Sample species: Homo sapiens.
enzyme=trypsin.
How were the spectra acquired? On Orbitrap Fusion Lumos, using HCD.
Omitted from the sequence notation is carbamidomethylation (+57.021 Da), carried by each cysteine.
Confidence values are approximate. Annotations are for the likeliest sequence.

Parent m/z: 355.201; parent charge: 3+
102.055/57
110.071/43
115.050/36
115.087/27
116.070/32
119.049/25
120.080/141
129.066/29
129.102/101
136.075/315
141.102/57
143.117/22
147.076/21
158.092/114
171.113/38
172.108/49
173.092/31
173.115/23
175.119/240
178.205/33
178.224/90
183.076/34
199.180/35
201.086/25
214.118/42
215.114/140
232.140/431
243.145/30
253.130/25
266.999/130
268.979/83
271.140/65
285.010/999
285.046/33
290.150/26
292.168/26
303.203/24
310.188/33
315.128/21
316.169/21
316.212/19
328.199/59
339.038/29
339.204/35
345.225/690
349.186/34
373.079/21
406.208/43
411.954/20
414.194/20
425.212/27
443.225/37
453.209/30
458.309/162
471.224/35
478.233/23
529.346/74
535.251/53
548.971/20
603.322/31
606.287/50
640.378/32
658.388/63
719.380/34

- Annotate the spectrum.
  175.119 y1
232.140 y2
345.225 y3
173.115 y3++
458.309 y4
529.346 y5
658.388 y6
406.208 b2
535.251 b3
606.287 b4
158.092 y1-NH3
215.114 y2-NH3
328.199 y3-NH3
640.378 y6-H2O
143.117 LG-CO internal
171.113 LG internal
173.092 EA-CO internal
183.076 EA-H2O internal
201.086 EA internal
425.212 K[GG]EA-H2O internal
443.225 K[GG]EA internal
102.055 E immonium
136.075 Y immonium

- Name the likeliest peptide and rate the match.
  {"YK[GG]EALLGR": "confident"}